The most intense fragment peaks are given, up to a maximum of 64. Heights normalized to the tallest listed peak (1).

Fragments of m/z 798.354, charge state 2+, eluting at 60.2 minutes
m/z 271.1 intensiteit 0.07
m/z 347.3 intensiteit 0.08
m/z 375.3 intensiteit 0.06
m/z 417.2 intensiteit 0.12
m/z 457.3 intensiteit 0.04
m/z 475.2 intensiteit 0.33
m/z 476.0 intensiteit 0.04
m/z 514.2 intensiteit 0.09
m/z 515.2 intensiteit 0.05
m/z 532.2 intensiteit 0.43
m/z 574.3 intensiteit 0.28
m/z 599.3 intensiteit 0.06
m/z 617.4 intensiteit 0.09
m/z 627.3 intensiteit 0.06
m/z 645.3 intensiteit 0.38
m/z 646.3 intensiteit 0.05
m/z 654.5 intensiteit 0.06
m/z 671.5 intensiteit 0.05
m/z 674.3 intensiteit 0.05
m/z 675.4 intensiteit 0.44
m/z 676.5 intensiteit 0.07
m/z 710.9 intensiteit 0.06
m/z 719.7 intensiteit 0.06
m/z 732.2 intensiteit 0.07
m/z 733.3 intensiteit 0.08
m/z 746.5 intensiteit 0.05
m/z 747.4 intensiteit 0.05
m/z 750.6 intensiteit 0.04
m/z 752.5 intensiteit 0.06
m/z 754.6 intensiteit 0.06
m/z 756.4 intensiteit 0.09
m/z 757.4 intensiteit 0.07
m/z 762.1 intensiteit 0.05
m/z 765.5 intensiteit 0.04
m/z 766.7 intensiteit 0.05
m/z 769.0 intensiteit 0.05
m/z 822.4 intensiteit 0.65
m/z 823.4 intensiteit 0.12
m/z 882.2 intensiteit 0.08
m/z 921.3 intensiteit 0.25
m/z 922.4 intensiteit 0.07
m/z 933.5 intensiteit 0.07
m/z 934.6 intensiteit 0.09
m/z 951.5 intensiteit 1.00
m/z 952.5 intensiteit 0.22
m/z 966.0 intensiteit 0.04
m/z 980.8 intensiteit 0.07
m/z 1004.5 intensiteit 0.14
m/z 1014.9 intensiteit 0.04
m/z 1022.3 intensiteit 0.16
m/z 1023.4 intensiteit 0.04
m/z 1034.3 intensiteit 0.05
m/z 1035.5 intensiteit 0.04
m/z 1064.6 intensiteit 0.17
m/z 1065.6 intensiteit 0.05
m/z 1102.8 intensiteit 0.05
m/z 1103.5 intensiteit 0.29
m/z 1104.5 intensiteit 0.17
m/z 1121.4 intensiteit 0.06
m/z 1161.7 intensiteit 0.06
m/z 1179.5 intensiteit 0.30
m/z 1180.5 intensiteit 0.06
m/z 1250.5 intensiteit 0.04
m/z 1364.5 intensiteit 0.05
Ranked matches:
#1 [+42.0106]-DMQDIEFTVQDGR (0.85)
#2 something unlisted (0.15)
PTMs: acetylation on the N-terminus
Elemental formula: C66H102N18O26S
Monoisotopic mass: 1594.6933 Da
Intensity explained: 76%
Cleavages seen: 10 of 12
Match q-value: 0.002
Protein: pyruvate, phosphate dikinase (TCDM_00696, V5BBD4)
Species: Trypanosoma cruzi
Neutral mass: 1594.693 Da
Order taken from the database: D1-M2, G12-R13
Ions assigned: 271.1 [b2-H2O], 347.3 [y3], 417.2 [b3], 457.3 [y4-H2O], 475.2 [y4], 476.0 [y4 isotope], 514.2 [b4-H2O], 532.2 [b4], 574.3 [y5], 617.4 [a5], 627.3 [b5-H2O], 645.3 [b5], 646.3 [b5 isotope], 654.5 [y11++], 675.4 [y6], 676.5 [y6 isotope], 756.4 [b6-H2O], 822.4 [y7], 823.4 [y7 isotope], 921.3 [b7], 922.4 [b7 isotope], 933.5 [y8-H2O], 951.5 [y8], 952.5 [y8 isotope], 1004.5 [b8-H2O], 1064.6 [y9], 1065.6 [y9 isotope], 1103.5 [b9-H2O], 1121.4 [b9], 1161.7 [y10-H2O], 1179.5 [y10], 1180.5 [y10 isotope], 1364.5 [b11]

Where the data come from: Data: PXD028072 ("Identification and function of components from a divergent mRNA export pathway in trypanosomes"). The sample was taken from Trypanosoma cruzi Dm28c. Conditions of this sample: strain: Dm28c; genotype: wild type. The proteins were cleaved with trypsin. Instrument | LTQ Orbitrap XL ETD. Fragment m/z values are accurate only to about 0.5.